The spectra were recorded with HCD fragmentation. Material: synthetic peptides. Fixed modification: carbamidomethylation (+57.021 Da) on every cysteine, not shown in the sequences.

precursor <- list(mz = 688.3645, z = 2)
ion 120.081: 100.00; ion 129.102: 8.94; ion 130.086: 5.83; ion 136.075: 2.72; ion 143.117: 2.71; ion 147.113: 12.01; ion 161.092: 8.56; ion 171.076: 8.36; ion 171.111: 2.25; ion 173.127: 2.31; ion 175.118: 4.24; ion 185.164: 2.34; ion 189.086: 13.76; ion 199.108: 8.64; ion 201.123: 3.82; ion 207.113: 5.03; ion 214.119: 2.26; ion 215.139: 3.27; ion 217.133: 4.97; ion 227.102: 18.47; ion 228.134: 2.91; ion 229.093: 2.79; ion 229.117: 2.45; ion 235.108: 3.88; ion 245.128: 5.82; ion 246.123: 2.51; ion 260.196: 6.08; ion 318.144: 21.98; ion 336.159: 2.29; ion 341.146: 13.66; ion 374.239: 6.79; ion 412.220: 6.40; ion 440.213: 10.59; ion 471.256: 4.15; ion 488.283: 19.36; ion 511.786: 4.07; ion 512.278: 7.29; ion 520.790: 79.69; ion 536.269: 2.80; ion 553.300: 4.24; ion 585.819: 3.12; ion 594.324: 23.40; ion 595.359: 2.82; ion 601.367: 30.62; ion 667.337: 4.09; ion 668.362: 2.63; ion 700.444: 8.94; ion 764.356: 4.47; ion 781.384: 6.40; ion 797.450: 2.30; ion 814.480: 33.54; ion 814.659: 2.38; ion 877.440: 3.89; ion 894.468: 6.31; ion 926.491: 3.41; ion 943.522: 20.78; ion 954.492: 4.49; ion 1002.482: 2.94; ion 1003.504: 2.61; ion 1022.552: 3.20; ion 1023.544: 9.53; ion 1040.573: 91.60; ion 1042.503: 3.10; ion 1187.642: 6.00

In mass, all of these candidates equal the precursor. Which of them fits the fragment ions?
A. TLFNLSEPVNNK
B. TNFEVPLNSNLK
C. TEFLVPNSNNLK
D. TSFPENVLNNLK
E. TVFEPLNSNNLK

Pick D, TSFPENVLNNLK. Per candidate, the matched b and y ions number 2 for A, 4 for B, 5 for C, 15 for D and 6 for E.

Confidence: very strong
Ion assignments:
imm(F) 120.081
y9 1040.573
y9++ 520.790
y7 814.480
y5 601.367
y10++ 594.324
b3-H2O 318.144
y8 943.522
y4 488.283
internal-PE 227.102
b2 189.086
internal-PEN 341.146
y1 147.113
internal-PENV 440.213
y9-NH3 1023.544
y1-H2O 129.102
y6 700.444
internal-PE-CO 199.108
a2 161.092
b2-H2O 171.076
y9-NH3++ 512.278
y3 374.239
y2 260.196
y10 1187.642
y1-NH3 130.086
internal-FP 245.128
internal-SF-CO 207.113
internal-FP-CO 217.133
internal-PENVL 553.300
y4-NH3 471.256
internal-PENVLN 667.337
y9-H2O++ 511.786
internal-SF 235.108
y8-NH3 926.491
y9-H2O 1022.552
y10-NH3++ 585.819
b9 1002.482
internal-LN 228.134
internal-NN 229.093
y7-NH3 797.450
b3 336.159
internal-NV 214.119